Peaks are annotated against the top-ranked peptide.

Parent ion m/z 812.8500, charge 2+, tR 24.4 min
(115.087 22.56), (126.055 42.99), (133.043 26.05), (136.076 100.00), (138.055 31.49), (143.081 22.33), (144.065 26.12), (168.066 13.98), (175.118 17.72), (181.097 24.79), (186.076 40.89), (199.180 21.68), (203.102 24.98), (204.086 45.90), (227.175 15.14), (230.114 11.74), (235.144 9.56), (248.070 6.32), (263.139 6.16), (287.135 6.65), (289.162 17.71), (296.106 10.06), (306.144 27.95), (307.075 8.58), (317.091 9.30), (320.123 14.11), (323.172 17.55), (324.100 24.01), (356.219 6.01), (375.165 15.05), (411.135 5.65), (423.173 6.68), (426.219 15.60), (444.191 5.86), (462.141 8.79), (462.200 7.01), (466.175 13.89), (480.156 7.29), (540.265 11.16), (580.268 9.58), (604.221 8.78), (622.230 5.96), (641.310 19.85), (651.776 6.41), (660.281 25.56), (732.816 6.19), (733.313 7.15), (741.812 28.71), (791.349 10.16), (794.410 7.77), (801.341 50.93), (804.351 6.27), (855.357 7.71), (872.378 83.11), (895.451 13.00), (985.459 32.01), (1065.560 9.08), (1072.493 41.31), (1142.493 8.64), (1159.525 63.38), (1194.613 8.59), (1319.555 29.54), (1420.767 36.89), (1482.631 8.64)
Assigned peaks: {"y1 +R": 175.118, "y2 +N": 289.162, "y3 +H": 426.219, "y4 +N": 540.265, "y5 +T": 641.310, "y6 +C[Carbamidomethyl]": 801.341, "y7 +A": 872.378, "y8 +L": 985.459, "y9 +S": 1072.493, "y10 +S": 1159.525, "y10^2": 580.268, "y11 +C[Carbamidomethyl]": 1319.555, "y11^2": 660.281, "y12 +Y": 1482.631, "y12^2": 741.812, "b1 +[Carbamyl]-V": 143.081, "b2 +Y": 306.144, "b3 +C[Carbamidomethyl]": 466.175, "y7-NH3": 855.357, "y10-NH3": 1142.493, "b5-H2O": 622.230, "a1": 115.087, "int. C[Carbamidomethyl]S": 248.070, "int. YC[Carbamidomethyl]-CO": 296.106, "int. YC[Carbamidomethyl]": 324.100, "int. YC[Carbamidomethyl]S": 411.135, "imm(C(cam))": 133.043, "imm(Y)": 136.076}
Candidates:
* [Carbamyl]-VYC[Carbamidomethyl]SSLAC[Carbamidomethyl]TNHNR 99%
Modified residues: carbamylation on the N-terminus, carbamidomethylation on C3 and carbamidomethylation on C8
Formula: C64H101N23O23S2
Matched intensity: 57%
Bonds covered: 12 of 12
Order not fixed by the main ion series: none

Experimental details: The sample analysed here came from Homo sapiens. Experimental condition: material: urine; clinical group: healthy; extract: protein fraction (ultrafiltration retentate, digested); fraction: fraction 3-5; method: LC-MS/MS, Q Exactive. Fragmentation method: HCD.